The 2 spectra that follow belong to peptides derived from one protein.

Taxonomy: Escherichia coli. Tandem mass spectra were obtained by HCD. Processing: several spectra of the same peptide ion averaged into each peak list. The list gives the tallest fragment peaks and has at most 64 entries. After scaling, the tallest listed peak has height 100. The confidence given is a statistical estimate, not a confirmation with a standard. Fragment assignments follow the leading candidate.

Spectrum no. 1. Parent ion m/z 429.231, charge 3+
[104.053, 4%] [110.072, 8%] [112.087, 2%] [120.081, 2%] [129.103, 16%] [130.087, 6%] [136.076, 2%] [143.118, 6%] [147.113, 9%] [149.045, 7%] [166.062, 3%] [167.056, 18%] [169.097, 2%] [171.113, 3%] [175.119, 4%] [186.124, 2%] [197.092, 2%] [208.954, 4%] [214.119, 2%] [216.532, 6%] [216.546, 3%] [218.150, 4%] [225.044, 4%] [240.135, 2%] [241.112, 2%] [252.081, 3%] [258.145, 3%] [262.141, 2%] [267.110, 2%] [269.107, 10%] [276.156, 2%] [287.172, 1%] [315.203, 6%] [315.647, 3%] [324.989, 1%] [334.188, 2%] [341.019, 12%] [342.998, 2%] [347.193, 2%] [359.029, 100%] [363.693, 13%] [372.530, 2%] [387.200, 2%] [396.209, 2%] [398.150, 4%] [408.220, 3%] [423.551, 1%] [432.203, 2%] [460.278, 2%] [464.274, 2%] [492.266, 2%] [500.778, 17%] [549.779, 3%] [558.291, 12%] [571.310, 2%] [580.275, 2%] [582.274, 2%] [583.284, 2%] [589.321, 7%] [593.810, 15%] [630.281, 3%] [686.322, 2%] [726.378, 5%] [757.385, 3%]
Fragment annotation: 175.119 (y1 +R), 432.203 (y3 +PC(+57.02)), 408.220 (y6 2+ +LNR), 500.778 (y8 2+ +GK), 334.188 (y8 3+), 558.291 (y9 2+ +D), 372.530 (y9 3+), 593.810 (y10 2+ +A), 396.209 (y10 3+), 171.113 (b2 +VA), 492.266 (y8-NH3 2+), 549.779 (y9-NH3 2+), 143.118 (a2), 258.145 (a3), 112.087 (R-NH3 immonium)
Top candidate: VADGKLNRPC(+57.02)R
Confidence: confident, 99%

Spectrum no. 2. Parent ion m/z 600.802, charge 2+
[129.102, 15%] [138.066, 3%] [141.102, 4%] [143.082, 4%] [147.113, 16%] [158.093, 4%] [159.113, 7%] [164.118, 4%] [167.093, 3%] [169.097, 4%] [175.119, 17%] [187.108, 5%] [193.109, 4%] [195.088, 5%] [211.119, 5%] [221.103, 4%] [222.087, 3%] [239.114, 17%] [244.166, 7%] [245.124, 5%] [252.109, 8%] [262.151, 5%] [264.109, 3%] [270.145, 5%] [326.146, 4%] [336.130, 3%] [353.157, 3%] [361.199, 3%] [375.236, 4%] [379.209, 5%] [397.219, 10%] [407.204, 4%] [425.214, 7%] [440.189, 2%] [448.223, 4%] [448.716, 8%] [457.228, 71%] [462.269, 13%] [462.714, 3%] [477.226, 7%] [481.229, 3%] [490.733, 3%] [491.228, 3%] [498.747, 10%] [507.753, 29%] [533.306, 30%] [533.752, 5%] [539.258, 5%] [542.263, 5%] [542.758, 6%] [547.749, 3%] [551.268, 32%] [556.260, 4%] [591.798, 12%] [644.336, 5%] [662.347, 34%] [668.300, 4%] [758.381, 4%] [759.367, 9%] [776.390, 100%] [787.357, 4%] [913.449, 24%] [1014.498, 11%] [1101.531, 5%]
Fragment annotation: 175.119 (y1 +R), 262.151 (y2 +S), 375.236 (y3 +L), 462.269 (y4 +S), 533.306 (y5 +A), 662.347 (y6 +E), 776.390 (y7 +N), 913.449 (y8 +H), 457.228 (y8 2+), 1014.498 (y9 +T), 507.753 (y9 2+), 1101.531 (y10 +S), 551.268 (y10 2+), 187.108 (b2 +VS), 425.214 (b4 +TH), 539.258 (b5 +N), 668.300 (b6 +E), 158.093 (y1-NH3), 245.124 (y2-NH3), 644.336 (y6-H2O), 758.381 (y7-H2O), 759.367 (y7-NH3), 448.223 (y8-H2O 2+), 448.716 (y8-NH3 2+), 498.747 (y9-H2O 2+), 542.263 (y10-H2O 2+), 542.758 (y10-NH3 2+), 169.097 (b2-H2O), 270.145 (b3-H2O), 407.204 (b4-H2O), 159.113 (a2), 397.219 (a4), 591.798 (prec-H2O 2+), 211.119 (internal TH-CO), 221.103 (internal TH-H2O), 239.114 (internal TH), 252.109 (internal HN), 326.146 (internal STH), 353.157 (internal THN), 440.189 (internal STHN)
Top candidate: VSTHNEASLSR
Confidence: confident, 99%

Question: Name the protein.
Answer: Bifunctional protein PutA (putA, P09546).

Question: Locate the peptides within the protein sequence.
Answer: VSTHNEASLSR (220-230), VADGKLNRPCR (528-538).

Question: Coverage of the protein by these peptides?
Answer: The peptides cover 22 of the 1320 residues, i.e. 2%.